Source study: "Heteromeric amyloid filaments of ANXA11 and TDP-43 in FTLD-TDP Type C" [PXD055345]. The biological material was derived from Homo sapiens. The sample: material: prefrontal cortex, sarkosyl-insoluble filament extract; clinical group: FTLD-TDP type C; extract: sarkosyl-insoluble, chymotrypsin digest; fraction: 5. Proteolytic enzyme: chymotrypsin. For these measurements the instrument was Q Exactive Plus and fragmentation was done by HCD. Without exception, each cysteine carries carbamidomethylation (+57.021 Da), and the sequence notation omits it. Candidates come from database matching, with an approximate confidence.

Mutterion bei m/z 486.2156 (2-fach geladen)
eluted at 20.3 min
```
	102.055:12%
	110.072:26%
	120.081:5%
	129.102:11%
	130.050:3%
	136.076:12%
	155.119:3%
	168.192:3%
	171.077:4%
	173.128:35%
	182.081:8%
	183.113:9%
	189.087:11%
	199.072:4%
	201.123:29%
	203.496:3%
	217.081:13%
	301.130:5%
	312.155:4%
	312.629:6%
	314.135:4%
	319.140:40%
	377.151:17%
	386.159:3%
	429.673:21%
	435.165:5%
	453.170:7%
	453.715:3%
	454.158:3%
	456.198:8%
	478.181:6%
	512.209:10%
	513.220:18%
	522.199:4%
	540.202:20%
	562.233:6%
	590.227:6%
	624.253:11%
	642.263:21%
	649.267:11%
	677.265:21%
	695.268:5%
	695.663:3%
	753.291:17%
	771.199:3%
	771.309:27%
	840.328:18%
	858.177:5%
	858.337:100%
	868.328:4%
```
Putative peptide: ISEEGHHY, probability 0.99
Mods: none
Formula: C42H58N12O15
Monoisotopic mass: 970.4145 Da
Matched intensity: 76%
Bond coverage: 7 of 7
Source protein: Calcium/calmodulin-dependent protein kinase type II subunit alpha (CAMK2A, Q9UQM7)
Residues: 79-86
Species: Homo sapiens
Observed mass: 970.417 Da
Specificity: one end was not made by the enzyme
Ions assigned: 182.081 -> y1+; 319.140 -> y2+; 456.198 -> y3+; 513.220 -> y4+; 642.263 -> y5+; 771.309 -> y6+; 386.159 -> y6++; 858.337 -> y7+; 429.673 -> y7++; 201.123 -> b2+; 301.130 -> y2-H2O+; 624.253 -> y5-H2O+; 312.629 -> y5-H2O++; 753.291 -> y6-H2O+; 377.151 -> y6-H2O++; 840.328 -> y7-H2O+; 183.113 -> b2-H2O+; 312.155 -> b3-H2O+; 173.128 -> a2+; 189.087 -> int. SE-CO; 199.072 -> int. SE-H2O; 217.081 -> int. SE; 453.170 -> int. EEGH; 102.055 -> imm(E); 110.072 -> imm(H); 136.076 -> imm(Y)